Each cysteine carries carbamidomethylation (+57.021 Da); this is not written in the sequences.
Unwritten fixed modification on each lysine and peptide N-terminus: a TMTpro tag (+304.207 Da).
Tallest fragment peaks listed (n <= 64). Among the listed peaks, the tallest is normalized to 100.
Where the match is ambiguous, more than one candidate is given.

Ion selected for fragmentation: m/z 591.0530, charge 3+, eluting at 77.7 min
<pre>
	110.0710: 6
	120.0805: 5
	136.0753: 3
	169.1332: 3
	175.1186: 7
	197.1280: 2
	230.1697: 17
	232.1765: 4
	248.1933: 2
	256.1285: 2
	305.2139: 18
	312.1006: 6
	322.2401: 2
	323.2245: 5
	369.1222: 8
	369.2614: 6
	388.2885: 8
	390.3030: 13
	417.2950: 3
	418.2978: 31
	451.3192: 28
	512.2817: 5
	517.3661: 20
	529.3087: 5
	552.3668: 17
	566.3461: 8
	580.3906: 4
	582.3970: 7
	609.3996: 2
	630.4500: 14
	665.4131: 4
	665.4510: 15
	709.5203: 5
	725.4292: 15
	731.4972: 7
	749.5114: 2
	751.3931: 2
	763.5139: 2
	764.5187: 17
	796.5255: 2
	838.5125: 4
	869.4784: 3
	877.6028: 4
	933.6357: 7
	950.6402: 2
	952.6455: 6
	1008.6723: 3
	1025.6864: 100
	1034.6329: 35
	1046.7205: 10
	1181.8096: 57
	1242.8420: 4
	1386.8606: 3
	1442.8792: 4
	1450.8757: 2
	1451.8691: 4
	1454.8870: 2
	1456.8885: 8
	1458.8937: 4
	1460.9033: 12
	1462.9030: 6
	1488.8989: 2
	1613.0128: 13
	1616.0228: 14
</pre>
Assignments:
y1 175.1186
intact tag 305.2139
b1^2+ 369.2614
y5-NH3 512.2817
y5 529.3087
a1 709.5203
y7 725.4292
y8 838.5125
b3 933.6357
y10 1034.6329
b4 1046.7205
b6 1242.8420
Best hit: KPVLPVPSAVR (near certain, 99%)
Elemental formula: C70[13C]14H145N17[15N]4O19
Theoretical neutral mass: 1770.1377 Da
Error: -0.3 ppm
Intensity explained: 19%
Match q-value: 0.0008

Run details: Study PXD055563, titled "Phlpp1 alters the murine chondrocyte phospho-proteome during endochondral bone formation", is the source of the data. The sample originates from Mus musculus. Proteins were proteolysed with trypsin. The spectra were recorded on Orbitrap Fusion Lumos.